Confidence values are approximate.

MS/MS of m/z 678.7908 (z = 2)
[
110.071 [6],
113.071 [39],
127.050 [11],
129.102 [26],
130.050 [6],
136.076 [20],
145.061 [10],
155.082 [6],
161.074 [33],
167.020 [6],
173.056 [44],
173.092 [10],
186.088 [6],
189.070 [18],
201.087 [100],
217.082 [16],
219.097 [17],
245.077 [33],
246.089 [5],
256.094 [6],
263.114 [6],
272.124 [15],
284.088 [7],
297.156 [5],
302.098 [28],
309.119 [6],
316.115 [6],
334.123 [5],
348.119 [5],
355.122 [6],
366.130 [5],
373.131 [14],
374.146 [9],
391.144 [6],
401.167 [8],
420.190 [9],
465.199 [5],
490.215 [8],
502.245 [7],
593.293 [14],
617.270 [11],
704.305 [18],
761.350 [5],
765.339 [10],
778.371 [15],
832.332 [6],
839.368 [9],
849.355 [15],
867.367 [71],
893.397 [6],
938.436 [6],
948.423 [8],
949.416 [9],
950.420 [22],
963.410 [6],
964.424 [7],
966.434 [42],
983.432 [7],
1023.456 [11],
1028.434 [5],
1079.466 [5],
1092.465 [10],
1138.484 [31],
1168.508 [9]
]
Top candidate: GMGQKDSYVGDEA, 99%
Mods: none
Calculated monoisotopic mass: 1355.5663 Da
Precursor mass error: +0.5 ppm
Matched intensity: 72%
Cleavages seen: 10 of 12
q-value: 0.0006
Measured neutral mass: 1355.567 Da
Order not fixed by the main ion series: G1-M2, E12-A13
Interpreted peaks:
201.087 y2-H2O
867.367 b8
173.056 GD internal
966.434 b9
245.077 DE internal
161.074 a2
1138.484 b11
302.098 GDE internal
136.076 imm(Y)
189.070 b2
704.305 b7
219.097 y2
217.082 DE-CO internal
849.355 b8-H2O
272.124 VGD internal
373.131 y4-H2O
617.270 b6
1023.456 b10
145.061 GD-CO internal
949.416 b9-NH3
374.146 b4
839.368 a8
1168.508 y11
948.423 b9-H2O
401.167 VGDE internal
490.215 y5
284.088 GDE-H2O internal
983.432 y9
502.245 b5
938.436 a9
316.115 y3-H2O
391.144 y4
186.088 GQ internal
366.130 DSY internal
246.089 b3
465.199 DSYV internal
348.119 DSY-H2O internal
334.123 y3

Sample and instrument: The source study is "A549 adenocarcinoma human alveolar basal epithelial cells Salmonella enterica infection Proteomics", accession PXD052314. The study's record names Escherichia coli and Homo sapiens. The sample: strain: A549; material: cells. The peptides were not produced by a protease digestion step. Spectra were acquired by HCD fragmentation; the instrument was Orbitrap Exploris 480.